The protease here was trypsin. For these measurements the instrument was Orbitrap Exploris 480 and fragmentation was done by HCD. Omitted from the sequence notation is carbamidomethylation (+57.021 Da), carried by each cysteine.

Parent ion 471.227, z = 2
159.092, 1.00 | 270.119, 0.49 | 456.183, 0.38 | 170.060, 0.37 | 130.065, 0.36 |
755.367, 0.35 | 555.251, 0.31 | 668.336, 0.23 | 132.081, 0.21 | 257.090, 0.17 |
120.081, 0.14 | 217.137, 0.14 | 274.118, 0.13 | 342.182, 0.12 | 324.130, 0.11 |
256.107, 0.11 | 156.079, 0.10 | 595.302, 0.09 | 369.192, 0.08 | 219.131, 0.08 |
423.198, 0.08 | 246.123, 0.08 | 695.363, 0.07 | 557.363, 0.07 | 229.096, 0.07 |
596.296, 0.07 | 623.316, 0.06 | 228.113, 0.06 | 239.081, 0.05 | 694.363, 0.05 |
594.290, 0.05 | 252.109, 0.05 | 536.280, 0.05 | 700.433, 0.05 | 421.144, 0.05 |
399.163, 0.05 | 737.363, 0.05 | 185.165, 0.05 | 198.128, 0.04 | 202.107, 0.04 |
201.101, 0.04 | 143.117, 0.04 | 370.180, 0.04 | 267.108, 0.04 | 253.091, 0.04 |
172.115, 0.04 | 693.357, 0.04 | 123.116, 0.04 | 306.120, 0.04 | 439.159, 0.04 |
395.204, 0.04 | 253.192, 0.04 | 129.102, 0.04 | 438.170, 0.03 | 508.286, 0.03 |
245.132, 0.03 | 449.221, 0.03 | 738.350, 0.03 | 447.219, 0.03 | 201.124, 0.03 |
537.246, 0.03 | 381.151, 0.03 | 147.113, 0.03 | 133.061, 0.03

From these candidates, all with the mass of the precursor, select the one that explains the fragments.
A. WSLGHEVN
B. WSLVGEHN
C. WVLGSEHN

B
A count of matched b and y ions gives 5 for A, 8 for B and 4 for C.

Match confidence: very high
Peak labels:
ion	m/z
y1	133.06
imm W	159.09
int SL	201.12
a2	246.12
y2-H2O	252.11
y2-NH3	253.09
b2-H2O	256.11
int EH	267.11
y2	270.12
b2	274.12
int GEH-H2O	306.12
int GEH	324.13
b3-H2O	369.19
y3-H2O	381.15
y3	399.16
int VGEH	423.20
y4-H2O	438.17
y4-NH3	439.16
y4	456.18
y5-H2O	537.25
y5	555.25
y6	668.34
y7-H2O	737.36
y7	755.37